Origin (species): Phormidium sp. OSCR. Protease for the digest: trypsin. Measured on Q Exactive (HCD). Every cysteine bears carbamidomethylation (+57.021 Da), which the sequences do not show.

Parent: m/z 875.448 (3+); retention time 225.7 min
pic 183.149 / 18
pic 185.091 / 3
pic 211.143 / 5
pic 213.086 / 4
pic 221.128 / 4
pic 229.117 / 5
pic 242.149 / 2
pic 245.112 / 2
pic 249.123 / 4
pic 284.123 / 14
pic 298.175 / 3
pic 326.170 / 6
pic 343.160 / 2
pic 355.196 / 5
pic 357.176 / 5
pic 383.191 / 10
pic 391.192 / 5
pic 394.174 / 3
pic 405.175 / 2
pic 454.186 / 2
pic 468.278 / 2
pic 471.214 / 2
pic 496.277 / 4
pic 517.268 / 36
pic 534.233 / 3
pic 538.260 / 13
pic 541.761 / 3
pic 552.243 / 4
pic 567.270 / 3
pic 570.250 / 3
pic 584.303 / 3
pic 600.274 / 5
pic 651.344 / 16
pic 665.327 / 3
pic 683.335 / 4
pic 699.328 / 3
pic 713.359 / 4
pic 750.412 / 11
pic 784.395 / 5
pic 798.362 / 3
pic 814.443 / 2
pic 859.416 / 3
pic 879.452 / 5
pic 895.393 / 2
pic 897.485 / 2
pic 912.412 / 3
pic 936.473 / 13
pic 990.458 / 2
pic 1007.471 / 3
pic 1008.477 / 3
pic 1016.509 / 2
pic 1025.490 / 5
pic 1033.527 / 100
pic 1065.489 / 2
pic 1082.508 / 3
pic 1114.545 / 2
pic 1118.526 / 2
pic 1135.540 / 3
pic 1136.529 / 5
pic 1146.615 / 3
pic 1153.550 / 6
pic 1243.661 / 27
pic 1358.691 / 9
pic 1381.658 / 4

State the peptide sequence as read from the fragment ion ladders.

Given a precursor m/z of 875.448 and a charge of 3+, the neutral mass equals 2623.322 Da.

y-ion series, C-terminus onward, starting at 19.018 (water plus a proton):
y ion 391.192: +372.174 = maybe W + W
y ion 538.260: +147.068 = F
y ion 651.344: +113.084 = L/I
y ion 750.412: +99.068 = V
y ion 879.452: +129.040 = maybe E
y ion 936.473: +57.021 = G
y ion 1033.527: +97.054 = P
y ion 1146.615: +113.088 = L/I
y ion 1243.661: +97.046 = P
y ion 1358.691: +115.030 = D
Whole peptide (MH+) minus the last y ion: 1265.64 = a gap, left open

b fragments, read from the N-terminus, starting with one proton (1.007):
b2 249.123: +248.116 = a gap (could be F + T, in either order)
b ion 570.250: +321.127 = a gap, left open
b ion 683.335: +113.085 = L/I
b ion 798.362: +115.027 = D
b ion 912.412: +114.050 = N
b ion 1025.490: +113.078 = L/I
b ion 1082.508: +57.018 = G
b ion 1153.550: +71.042 = A
b ion 1381.658: +228.108 = a gap (could be D + L/I, or E + V, or M + P, in either order)

Joining the ladders at b 1153.550 and y 1358.691: 113.10 = L/I

Combined: {248.116}{321.127}LDNLGALDPLPG{129.040}VLF{372.174}. These steps give only the mass of each gap. L = Leu or Ile.

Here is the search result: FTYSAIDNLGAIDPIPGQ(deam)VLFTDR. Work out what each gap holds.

248.116 = FT (calculated 248.116)
321.127 = YSA (calculated 321.132)
129.040 = Q(deam) (calculated 129.043)
372.174 = TDR (calculated 372.176)
Whole peptide: calculated 2623.317 Da, measured 2623.322.

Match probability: 99%
Peaks accounted for: 183.149 internal PI-CO, 185.091 internal DP-CO, 211.143 internal PI, 213.086 internal DP, 221.128 a2, 229.117 internal ID, 242.149 internal LGA, 249.123 b2, 284.123 internal PGQ(deam), 326.170 internal IDP, 343.160 internal IDN, 357.176 internal GAID, 383.191 internal PGQ(deam)V, 391.192 y3, 394.174 b3-H2O, 496.277 internal PGQ(deam)VL, 517.268 y9 2+, 538.260 y4, 552.243 b5-H2O, 570.250 b5, 651.344 y5, 665.327 b6-H2O, 683.335 b6, 750.412 y6, 798.362 b7, 879.452 y7, 912.412 b8, 936.473 y8, 1007.471 b9-H2O, 1016.509 y9-NH3, 1025.490 b9, 1033.527 y9, 1065.489 b10-NH3, 1082.508 b10, 1135.540 b11-H2O, 1136.529 b11-NH3, 1146.615 y10, 1153.550 b11, 1243.661 y11, 1358.691 y12, 1381.658 b13